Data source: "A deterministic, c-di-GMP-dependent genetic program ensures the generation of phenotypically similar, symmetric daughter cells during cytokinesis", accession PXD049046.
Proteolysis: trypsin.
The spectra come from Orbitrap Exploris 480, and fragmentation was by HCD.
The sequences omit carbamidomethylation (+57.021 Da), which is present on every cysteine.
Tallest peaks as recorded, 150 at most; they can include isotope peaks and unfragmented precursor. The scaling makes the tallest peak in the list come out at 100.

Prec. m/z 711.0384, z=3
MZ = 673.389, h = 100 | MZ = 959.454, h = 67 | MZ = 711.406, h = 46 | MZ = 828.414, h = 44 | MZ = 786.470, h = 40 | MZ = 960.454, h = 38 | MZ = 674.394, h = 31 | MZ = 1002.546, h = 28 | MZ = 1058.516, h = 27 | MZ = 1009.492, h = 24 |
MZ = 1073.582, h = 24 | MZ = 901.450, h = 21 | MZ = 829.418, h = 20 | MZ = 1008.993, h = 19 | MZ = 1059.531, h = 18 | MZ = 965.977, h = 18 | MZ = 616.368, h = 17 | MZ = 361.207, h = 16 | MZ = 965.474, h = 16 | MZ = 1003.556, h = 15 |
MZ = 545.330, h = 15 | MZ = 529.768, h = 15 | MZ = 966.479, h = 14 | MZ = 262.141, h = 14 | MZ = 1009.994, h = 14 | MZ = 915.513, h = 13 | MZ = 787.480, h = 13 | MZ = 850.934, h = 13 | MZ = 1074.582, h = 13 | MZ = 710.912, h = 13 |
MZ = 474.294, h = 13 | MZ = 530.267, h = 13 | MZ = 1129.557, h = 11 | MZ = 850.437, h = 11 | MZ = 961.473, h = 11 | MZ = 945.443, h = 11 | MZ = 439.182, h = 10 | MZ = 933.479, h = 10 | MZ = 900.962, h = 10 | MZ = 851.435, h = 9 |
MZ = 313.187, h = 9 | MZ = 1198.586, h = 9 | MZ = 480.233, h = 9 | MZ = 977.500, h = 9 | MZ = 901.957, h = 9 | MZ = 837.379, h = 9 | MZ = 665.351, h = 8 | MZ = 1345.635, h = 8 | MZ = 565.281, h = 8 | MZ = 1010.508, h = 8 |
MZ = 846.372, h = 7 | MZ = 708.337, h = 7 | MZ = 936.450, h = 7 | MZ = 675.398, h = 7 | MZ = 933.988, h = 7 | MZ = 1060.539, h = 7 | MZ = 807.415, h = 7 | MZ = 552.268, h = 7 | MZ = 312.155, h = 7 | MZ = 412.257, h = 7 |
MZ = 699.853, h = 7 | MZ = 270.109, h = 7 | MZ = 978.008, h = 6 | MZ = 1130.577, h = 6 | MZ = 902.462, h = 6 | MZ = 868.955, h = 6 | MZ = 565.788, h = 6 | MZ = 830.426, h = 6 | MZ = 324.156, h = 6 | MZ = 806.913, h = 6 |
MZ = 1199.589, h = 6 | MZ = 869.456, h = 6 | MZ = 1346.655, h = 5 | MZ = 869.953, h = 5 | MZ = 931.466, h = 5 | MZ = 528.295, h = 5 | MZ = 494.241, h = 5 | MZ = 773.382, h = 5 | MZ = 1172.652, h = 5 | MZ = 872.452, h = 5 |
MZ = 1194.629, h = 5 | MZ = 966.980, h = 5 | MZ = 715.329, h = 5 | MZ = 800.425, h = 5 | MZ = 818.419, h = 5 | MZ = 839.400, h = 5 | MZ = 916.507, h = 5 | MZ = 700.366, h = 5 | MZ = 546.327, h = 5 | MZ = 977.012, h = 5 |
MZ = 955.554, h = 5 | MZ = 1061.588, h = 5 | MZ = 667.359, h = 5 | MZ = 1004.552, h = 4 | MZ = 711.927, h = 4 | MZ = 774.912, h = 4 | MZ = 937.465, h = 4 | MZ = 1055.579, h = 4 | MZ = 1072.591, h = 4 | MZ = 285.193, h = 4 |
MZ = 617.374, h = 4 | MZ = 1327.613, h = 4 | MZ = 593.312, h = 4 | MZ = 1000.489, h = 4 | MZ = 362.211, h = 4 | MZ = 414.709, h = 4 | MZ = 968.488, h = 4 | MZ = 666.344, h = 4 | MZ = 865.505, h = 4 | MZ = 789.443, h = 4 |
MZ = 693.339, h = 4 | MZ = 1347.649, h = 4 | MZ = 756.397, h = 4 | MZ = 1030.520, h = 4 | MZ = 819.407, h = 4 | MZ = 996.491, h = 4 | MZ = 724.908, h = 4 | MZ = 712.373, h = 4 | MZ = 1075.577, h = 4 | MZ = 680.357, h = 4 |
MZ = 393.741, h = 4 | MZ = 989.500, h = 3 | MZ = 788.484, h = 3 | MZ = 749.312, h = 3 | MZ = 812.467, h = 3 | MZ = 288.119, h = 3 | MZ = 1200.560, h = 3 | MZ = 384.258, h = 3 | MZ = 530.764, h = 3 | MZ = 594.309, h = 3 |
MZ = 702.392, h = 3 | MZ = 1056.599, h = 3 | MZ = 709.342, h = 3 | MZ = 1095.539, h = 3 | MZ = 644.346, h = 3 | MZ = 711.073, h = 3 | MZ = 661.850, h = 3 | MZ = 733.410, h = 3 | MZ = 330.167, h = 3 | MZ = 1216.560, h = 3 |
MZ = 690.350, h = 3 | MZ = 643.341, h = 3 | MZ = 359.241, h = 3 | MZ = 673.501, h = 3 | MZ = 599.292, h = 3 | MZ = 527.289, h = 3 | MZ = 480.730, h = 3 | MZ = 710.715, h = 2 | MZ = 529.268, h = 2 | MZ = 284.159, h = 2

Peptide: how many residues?
A total of 20 residues.

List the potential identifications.
LPPEDLYMVASELGAAIVDK - very high

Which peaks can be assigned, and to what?
y2 262.141, y3 361.207, y4 474.294, y5 545.330, y6 616.368, y7 673.389, y8 786.470, y8^2 393.741, y9 915.513, y10 1002.546, y11 1073.582, y12 1172.652, b5 552.268, b6 665.351, b7 828.414, b8 959.454, b9 1058.516, b10 1129.557, b12 1345.635, y11-H2O 1055.579, y13-H2O^2 643.341, b11-H2O 1198.586, b12-H2O 1327.613, ASE-H2O internal 270.109, ASE internal 288.119, SEL-H2O internal 312.155, LGAA internal 313.187, PPE internal 324.156, SEL internal 330.167, PPED internal 439.182, PPEDLY internal 715.329, y3+i 362.211, y6+i 617.374, y7+i 674.394, y7+2i 675.398, y8+i 787.480, y8+2i 788.484, b7+i 829.418, b7+2i 830.426, b8+i 960.454, y10+i 1003.556, y10+2i 1004.552, y11+i 1074.582, y11+2i 1075.577, b11-H2O+i 1199.589

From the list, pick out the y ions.
y2, y3, y4, y5, y6, y7, y8, y9, y10, y11 and y12.

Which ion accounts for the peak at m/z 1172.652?
The signal at m/z 1172.652 corresponds to y12, namely the last 12 residues (VASELGAAIVDK), charge 1+.